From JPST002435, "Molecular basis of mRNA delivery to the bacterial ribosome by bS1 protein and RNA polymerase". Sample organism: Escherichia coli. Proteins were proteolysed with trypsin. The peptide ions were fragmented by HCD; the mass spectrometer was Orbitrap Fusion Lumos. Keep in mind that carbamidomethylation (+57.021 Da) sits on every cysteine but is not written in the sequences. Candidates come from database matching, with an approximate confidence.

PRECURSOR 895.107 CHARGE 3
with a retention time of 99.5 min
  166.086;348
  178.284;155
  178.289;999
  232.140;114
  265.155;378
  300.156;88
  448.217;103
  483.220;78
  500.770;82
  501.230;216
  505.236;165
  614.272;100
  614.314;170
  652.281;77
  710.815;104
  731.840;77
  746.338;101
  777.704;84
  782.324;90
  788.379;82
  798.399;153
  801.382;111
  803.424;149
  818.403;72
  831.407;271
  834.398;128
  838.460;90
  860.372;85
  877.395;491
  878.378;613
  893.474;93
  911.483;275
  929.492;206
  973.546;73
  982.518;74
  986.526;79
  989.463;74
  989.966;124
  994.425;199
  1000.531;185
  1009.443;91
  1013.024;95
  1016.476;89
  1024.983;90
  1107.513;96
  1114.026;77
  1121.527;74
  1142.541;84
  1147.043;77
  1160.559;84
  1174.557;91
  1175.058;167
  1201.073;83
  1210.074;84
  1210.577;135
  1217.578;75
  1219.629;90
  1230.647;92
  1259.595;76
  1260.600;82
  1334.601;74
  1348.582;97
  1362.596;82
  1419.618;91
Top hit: SENGLLTTIACGPTGEVNYALEGAVF (confidence 0.90)
Calculated monoisotopic mass: 2682.2847 Da
Bond coverage: 8 of 25
Protein match: Glycerol kinase (glpK, P0A6F4)
Species: Escherichia coli
Ions assigned: 265.155 [y2]; 166.086 [y1]; 911.483 [b9-H2O]; 501.230 [b5]; 929.492 [b9]; 1000.531 [b10]; 614.314 [b6]; 798.399 [b8-H2O]; 448.217 [VNYA internal]; 300.156 [LEG internal]; 1160.559 [b11]; 1142.541 [b11-H2O]; 483.220 [b5-H2O]; 1217.578 [b12]; 982.518 [b10-H2O]